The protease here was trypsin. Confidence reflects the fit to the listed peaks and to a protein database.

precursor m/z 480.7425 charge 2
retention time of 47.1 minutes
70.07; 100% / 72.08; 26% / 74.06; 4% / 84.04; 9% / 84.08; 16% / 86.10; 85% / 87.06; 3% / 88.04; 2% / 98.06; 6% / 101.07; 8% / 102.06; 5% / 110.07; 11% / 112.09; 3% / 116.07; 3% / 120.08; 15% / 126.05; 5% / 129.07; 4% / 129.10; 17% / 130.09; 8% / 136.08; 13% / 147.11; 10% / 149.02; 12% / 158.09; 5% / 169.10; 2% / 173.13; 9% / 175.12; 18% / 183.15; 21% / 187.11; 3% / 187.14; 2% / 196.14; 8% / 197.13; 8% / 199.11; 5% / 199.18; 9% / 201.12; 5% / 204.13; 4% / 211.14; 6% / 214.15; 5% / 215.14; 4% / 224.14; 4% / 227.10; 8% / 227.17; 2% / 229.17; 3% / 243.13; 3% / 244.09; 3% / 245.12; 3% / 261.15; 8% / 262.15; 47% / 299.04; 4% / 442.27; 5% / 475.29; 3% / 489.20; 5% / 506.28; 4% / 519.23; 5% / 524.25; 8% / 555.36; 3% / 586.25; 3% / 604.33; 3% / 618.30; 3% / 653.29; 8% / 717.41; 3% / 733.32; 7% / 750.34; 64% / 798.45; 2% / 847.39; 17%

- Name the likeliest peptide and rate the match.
  LPPEFDSR
Probability: 99%

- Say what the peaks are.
  175.12 y(1), 262.15 y(2), 524.25 y(4), 653.29 y(5), 750.34 y(6), 847.39 y(7), 211.14 b(2), 158.09 y(1)-NH3, 245.12 y(2)-NH3, 183.15 a(2), 199.11 internal PE-CO, 227.10 internal PE, 489.20 internal PEFD, 586.25 internal PPEFD, 70.07 Imm-P, 84.04 Imm-E-H2O, 86.10 Imm-L/I, 88.04 Imm-D, 102.06 Imm-E, 112.09 Imm-R-NH3, 120.08 Imm-F